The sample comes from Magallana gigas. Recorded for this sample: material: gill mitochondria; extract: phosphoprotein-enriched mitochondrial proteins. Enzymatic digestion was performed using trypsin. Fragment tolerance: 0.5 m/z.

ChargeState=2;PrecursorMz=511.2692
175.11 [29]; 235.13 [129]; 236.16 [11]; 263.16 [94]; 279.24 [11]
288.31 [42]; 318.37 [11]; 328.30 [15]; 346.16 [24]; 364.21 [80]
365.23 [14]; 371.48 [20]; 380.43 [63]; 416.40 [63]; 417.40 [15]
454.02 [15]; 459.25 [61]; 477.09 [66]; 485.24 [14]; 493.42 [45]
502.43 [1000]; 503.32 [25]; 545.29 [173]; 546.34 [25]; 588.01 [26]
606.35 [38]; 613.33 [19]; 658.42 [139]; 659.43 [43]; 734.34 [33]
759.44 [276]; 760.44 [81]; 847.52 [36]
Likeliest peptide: DFTLEQLR
Probability correct: 99%
Could also be: none
Calculated monoisotopic mass: 1020.5240 Da
Matched intensity: 90%
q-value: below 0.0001
Order not fixed by the main ion series: D1-F2
Annotated peaks:
175.11	y1
235.13	a2
263.16	b2
288.31	y2
346.16	b3-H2O
364.21	b3
365.23	b3 M+1
380.43	y6++
416.40	y3
417.40	y3 M+1
459.25	b4-H2O
502.43	parent-H2O++
545.29	y4
546.34	y4 M+1
606.35	b5
658.42	y5
659.43	y5 M+1
734.34	b6
759.44	y6
760.44	y6 M+1
847.52	b7